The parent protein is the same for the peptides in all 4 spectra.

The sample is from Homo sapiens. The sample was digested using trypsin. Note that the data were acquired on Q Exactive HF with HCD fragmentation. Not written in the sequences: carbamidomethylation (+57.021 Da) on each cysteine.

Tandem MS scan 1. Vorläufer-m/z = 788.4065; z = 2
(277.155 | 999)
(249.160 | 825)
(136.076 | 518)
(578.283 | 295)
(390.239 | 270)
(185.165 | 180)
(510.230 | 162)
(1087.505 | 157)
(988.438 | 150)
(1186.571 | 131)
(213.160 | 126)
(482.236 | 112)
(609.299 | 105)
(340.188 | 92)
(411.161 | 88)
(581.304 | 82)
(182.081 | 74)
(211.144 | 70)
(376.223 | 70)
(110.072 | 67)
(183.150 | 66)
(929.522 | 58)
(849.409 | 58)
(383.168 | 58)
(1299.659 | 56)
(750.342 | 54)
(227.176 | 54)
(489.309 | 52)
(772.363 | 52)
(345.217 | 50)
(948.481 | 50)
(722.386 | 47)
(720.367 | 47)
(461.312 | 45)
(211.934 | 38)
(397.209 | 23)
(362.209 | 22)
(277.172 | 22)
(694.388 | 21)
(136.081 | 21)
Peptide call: YLIVVTDGHPLEGY, 99%
Labelled peaks:
(277.155 | 999) b2
(249.160 | 825) a2
(136.076 | 518) imm Y
(578.283 | 295) y5
(390.239 | 270) b3
(185.165 | 180) internal-IV-CO
(510.230 | 162) ?
(1087.505 | 157) y10
(988.438 | 150) y9
(1186.571 | 131) y11
(213.160 | 126) internal-IV
(482.236 | 112) ?
(609.299 | 105) ?
(340.188 | 92) internal-PLE
(411.161 | 88) internal-TDGH
(581.304 | 82) ?
(182.081 | 74) y1
(211.144 | 70) internal-PL
(376.223 | 70) ?
(110.072 | 67) imm H
(183.150 | 66) internal-PL-CO
(929.522 | 58) ?
(849.409 | 58) ?
(383.168 | 58) ?
(1299.659 | 56) y12
(750.342 | 54) ?
(227.176 | 54) internal-LI
(489.309 | 52) b4
(772.363 | 52) y7
(345.217 | 50) ?
(948.481 | 50) ?
(722.386 | 47) ?
(720.367 | 47) ?
(461.312 | 45) a4
(211.934 | 38) ?
(397.209 | 23) internal-PLEG
(362.209 | 22) ?
(277.172 | 22) ?
(694.388 | 21) ?
(136.081 | 21) ?

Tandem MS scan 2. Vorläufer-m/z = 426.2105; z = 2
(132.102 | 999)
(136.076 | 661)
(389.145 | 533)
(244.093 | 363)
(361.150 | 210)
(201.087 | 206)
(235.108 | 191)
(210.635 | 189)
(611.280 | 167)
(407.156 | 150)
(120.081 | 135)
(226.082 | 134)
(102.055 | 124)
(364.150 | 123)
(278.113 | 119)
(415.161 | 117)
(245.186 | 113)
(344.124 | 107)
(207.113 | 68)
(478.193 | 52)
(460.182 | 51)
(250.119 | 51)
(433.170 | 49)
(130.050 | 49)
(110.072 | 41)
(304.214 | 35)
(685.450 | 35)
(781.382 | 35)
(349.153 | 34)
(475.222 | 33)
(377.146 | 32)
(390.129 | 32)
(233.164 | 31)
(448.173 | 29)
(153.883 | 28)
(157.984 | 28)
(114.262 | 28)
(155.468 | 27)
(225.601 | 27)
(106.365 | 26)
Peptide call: ENYAELL, 98%
Labelled peaks:
(132.102 | 999) y1
(136.076 | 661) imm Y
(389.145 | 533) b3-H2O
(244.093 | 363) b2
(361.150 | 210) ?
(201.087 | 206) internal-AE
(235.108 | 191) internal-YA
(210.635 | 189) ?
(611.280 | 167) ?
(407.156 | 150) b3
(120.081 | 135) ?
(226.082 | 134) b2-H2O
(102.055 | 124) a1
(364.150 | 123) internal-YAE
(278.113 | 119) internal-NY
(415.161 | 117) ?
(245.186 | 113) y2
(344.124 | 107) ?
(207.113 | 68) internal-YA-CO
(478.193 | 52) b4
(460.182 | 51) b4-H2O
(250.119 | 51) internal-NY-CO
(433.170 | 49) ?
(130.050 | 49) ?
(110.072 | 41) ?
(304.214 | 35) ?
(685.450 | 35) ?
(781.382 | 35) ?
(349.153 | 34) internal-NYA
(475.222 | 33) ?
(377.146 | 32) ?
(390.129 | 32) b3-NH3
(233.164 | 31) ?
(448.173 | 29) ?
(153.883 | 28) ?
(157.984 | 28) ?
(114.262 | 28) ?
(155.468 | 27) ?
(225.601 | 27) ?
(106.365 | 26) ?

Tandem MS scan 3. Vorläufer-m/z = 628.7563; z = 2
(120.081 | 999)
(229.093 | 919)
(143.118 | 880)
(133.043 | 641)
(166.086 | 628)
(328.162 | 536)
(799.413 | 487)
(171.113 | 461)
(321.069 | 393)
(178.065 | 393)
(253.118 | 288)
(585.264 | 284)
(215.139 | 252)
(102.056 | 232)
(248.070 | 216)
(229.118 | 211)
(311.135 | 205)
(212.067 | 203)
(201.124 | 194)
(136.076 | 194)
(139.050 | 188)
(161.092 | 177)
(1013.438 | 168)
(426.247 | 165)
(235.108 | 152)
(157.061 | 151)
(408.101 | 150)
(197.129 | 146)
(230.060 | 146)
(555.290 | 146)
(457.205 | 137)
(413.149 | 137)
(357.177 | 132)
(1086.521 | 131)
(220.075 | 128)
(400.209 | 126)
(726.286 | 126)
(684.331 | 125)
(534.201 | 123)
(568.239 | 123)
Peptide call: NNVEQVCCSF, 99%
Labelled peaks:
(120.081 | 999) imm F
(229.093 | 919) b2
(143.118 | 880) ?
(133.043 | 641) imm C(cam)
(166.086 | 628) y1
(328.162 | 536) b3
(799.413 | 487) ?
(171.113 | 461) ?
(321.069 | 393) internal-CC
(178.065 | 393) ?
(253.118 | 288) y2
(585.264 | 284) b5
(215.139 | 252) ?
(102.056 | 232) imm E
(248.070 | 216) internal-CS
(229.118 | 211) internal-VE
(311.135 | 205) b3-NH3
(212.067 | 203) b2-NH3
(201.124 | 194) internal-VE-CO
(136.076 | 194) ?
(139.050 | 188) ?
(161.092 | 177) ?
(1013.438 | 168) ?
(426.247 | 165) ?
(235.108 | 152) y2-H2O
(157.061 | 151) ?
(408.101 | 150) internal-CCS
(197.129 | 146) ?
(230.060 | 146) internal-CS-H2O
(555.290 | 146) ?
(457.205 | 137) b4
(413.149 | 137) y3
(357.177 | 132) internal-VEQ
(1086.521 | 131) ?
(220.075 | 128) internal-CS-CO
(400.209 | 126) ?
(726.286 | 126) ?
(684.331 | 125) b6
(534.201 | 123) ?
(568.239 | 123) b5-NH3

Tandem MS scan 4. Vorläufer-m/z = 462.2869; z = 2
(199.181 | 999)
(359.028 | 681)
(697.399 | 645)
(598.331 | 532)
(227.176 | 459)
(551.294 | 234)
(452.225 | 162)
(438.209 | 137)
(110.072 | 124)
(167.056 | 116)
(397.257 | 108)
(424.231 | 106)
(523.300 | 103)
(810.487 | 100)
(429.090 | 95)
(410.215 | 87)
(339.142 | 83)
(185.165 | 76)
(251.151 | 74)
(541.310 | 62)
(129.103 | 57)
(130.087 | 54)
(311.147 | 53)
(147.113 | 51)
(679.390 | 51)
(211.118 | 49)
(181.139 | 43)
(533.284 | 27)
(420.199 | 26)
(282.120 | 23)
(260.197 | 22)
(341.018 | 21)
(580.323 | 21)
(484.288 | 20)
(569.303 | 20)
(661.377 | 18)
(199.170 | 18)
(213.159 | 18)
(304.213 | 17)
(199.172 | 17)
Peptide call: LLVGGSHLK, 99%
Labelled peaks:
(199.181 | 999) a2
(359.028 | 681) ?
(697.399 | 645) y7
(598.331 | 532) y6
(227.176 | 459) b2
(551.294 | 234) ?
(452.225 | 162) ?
(438.209 | 137) ?
(110.072 | 124) imm H
(167.056 | 116) ?
(397.257 | 108) y3
(424.231 | 106) ?
(523.300 | 103) y5-H2O
(810.487 | 100) y8
(429.090 | 95) ?
(410.215 | 87) ?
(339.142 | 83) internal-GGSH
(185.165 | 76) internal-LV-CO
(251.151 | 74) internal-HL
(541.310 | 62) y5
(129.103 | 57) y1-H2O
(130.087 | 54) y1-NH3
(311.147 | 53) ?
(147.113 | 51) y1
(679.390 | 51) y7-H2O
(211.118 | 49) ?
(181.139 | 43) ?
(533.284 | 27) ?
(420.199 | 26) ?
(282.120 | 23) internal-GSH
(260.197 | 22) y2
(341.018 | 21) ?
(580.323 | 21) y6-H2O
(484.288 | 20) y4
(569.303 | 20) ?
(661.377 | 18) ?
(199.170 | 18) ?
(213.159 | 18) internal-LV
(304.213 | 17) ?
(199.172 | 17) ?

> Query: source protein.
Collagen alpha-1(VI) chain (COL6A1, P12109).

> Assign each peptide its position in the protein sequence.
LLVGGSHLK (140-148), YLIVVTDGHPLEGY (152-165), NNVEQVCCSF (241-250), ENYAELL (791-797).

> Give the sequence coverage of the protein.
They cover 40 of 1028 residues (4%).